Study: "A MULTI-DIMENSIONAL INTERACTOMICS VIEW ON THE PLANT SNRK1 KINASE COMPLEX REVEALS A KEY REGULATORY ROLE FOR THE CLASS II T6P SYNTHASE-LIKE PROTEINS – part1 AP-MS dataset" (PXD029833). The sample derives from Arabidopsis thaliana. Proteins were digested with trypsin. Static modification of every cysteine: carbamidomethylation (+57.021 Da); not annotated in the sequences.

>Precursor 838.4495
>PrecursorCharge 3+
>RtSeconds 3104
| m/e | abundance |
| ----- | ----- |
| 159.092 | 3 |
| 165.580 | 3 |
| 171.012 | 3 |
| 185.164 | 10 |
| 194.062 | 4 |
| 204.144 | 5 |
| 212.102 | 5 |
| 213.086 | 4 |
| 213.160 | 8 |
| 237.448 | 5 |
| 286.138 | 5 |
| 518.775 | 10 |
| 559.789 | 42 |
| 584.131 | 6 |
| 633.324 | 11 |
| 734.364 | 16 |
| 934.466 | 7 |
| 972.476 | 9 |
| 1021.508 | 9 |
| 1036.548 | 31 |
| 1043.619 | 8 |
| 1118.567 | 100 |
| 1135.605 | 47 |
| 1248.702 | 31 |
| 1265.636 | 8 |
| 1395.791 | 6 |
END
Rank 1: KGNLFVTFEVLFPSSLTDDQKK
Confidence: 90%
Other possibilities: none found
Modified residues: none
Monoisotopic mass: 2512.3213 Da
Precursor error: +2.1 ppm
Share of listed intensity explained: 85%
Cleavages seen: 8 of 21
Source protein: DnaJ protein ERDJ3B (ERDJ3B, Q9LZK5)
Location: 318-339
Observed mass: 2512.327 Da
Order taken from the database: K1-E9, S15-L16, D18-K22
Explained peaks: 633.324 (y5), 734.364 (y6), 934.466 (y8), 1021.508 (y9), 1118.567 (y10), 559.789 (y10^2), 1265.636 (y11), 1036.548 (b9), 518.775 (b9^2), 1135.605 (b10), 1248.702 (b11), 1395.791 (b12), 185.164 (internal VL-28), 213.160 (internal VL)